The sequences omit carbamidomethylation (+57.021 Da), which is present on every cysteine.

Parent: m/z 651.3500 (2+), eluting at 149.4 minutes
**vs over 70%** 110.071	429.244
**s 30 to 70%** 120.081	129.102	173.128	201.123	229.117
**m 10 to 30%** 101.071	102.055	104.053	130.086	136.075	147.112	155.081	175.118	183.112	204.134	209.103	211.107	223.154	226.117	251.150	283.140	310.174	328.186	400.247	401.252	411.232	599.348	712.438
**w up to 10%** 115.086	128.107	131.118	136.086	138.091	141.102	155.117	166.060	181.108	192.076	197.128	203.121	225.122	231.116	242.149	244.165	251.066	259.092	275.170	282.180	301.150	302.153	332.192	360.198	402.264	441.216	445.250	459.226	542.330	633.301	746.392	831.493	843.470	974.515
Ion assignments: y1 +K (147.112), y2 +G (204.134), y3 +A (275.170), y4 +G (332.192), y5 +P (429.244), y6 +L (542.330), y7 +G (599.348), y8 +I (712.438), y9 +M (843.470), y10 +M (974.515), b2 +EV (229.117), b3 +V (328.186), b4 +M (459.226), y1-H2O (129.102), y1-NH3 (130.086), b2-H2O (211.107), b3-H2O (310.174), b4-H2O (441.216), a1 (102.055), a2 (201.123), internal PG (155.081), internal VM-CO (203.121), internal PGA (226.117), internal VM (231.116), internal PGAG (283.140), internal MIG (302.153), imm. M (104.053)
Peptide: EVVMMIGLPGAGK
Certainty: 0.99
Alternatives: none in contention
Formula: C57H100N14O16S2
Calculated monoisotopic mass: 1300.6883 Da
Explained intensity: 56%
Protein match: Heterogeneous nuclear ribonucleoprotein U (HNRNPU, Q00839)
Position in protein: 498-510
Protein's organism: Homo sapiens
Measured neutral mass: 1300.685 Da

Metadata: The biological material was derived from Homo sapiens. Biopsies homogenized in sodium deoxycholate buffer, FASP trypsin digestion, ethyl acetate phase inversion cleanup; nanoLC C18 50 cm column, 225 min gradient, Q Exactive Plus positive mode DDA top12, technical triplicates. The sample: material: colon mucosa biopsy (sigmoid); clinical group: ulcerative colitis (non-inflamed tissue); method: nanoLC C18, Q Exactive Plus, positive DDA, label-free. Which fragmentation method? HCD.